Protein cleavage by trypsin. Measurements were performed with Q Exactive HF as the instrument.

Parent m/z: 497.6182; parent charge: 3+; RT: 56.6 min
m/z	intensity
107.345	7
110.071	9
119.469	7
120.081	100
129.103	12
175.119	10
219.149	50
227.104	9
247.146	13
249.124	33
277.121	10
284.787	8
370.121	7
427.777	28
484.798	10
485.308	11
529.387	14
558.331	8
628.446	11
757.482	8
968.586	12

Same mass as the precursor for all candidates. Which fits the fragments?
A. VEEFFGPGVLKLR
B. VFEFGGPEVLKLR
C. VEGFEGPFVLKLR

B, sequence VFEFGGPEVLKLR. Matched b and y ions: 3 for A, 9 for B and 3 for C.

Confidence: firm
Annotation:
immonium F 120.081
a2 219.149
y7++ 427.777
y4 529.387
b2 247.146
y9 968.586
y5 628.446
y1 175.119
y9++ 484.798
internal-PE 227.104
y6 757.482
y10++ 558.331